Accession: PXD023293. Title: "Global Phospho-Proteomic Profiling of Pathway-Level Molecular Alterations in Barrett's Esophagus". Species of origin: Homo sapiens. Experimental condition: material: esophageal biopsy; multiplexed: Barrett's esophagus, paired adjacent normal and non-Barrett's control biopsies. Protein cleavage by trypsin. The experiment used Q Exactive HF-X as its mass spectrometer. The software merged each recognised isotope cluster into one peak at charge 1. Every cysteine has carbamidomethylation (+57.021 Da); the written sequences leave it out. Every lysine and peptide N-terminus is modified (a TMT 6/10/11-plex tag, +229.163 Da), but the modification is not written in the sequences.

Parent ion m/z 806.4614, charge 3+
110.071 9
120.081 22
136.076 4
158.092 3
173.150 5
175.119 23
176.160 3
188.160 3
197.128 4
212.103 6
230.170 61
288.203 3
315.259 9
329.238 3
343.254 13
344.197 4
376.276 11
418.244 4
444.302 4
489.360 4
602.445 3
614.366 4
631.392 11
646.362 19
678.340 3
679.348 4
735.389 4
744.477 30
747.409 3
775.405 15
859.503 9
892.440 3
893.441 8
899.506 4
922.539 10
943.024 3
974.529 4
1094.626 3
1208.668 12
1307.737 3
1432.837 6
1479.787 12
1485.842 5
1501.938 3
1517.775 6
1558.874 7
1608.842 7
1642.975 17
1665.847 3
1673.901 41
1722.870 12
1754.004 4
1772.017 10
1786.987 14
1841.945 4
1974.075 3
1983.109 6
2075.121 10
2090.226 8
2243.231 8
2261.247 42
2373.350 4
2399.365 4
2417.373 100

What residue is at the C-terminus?
Arginine, R.

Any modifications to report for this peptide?
The answer is no.

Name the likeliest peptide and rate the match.
1. ITSDEPLTKDDIPVFLR - 99%

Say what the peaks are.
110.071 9 ?
120.081 22 immonium F
136.076 4 ?
158.092 3 y_1-NH3
173.150 5 ?
175.119 23 y_1
176.160 3 ?
188.160 3 ?
197.128 4 internal PV
212.103 6 ?
230.170 61 cleaved tag
288.203 3 y_2
315.259 9 a_1
329.238 3 ?
343.254 13 b_1
344.197 4 internal PVF
376.276 11 ?
418.244 4 y_3-NH3
444.302 4 b_2
489.360 4 ?
602.445 3 ?
614.366 4 y_5-NH3
631.392 11 y_5
646.362 19 b_4
678.340 3 ?
679.348 4 ?
735.389 4 ?
744.477 30 y_6
747.409 3 a_5
775.405 15 b_5
859.503 9 y_7
892.440 3 ?
893.441 8 ?
899.506 4 internal PLTKDD
922.539 10 ?
943.024 3 ?
974.529 4 y_8
1094.626 3 ?
1208.668 12 ?
1307.737 3 ?
1432.837 6 y_10
1479.787 12 ?
1485.842 5 ?
1501.938 3 ?
1517.775 6 ?
1558.874 7 b_10
1608.842 7 ?
1642.975 17 y_12
1665.847 3 ?
1673.901 41 b_11
1722.870 12 ?
1754.004 4 y_13-H2O
1772.017 10 y_13
1786.987 14 b_12
1841.945 4 ?
1974.075 3 y_15
1983.109 6 b_14
2075.121 10 y_16
2090.226 8 ?
2243.231 8 ?
2261.247 42 ?
2373.350 4 ?
2399.365 4 ?
2417.373 100 prec

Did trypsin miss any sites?
The missed-cleavage count is 1, with no cut after K9.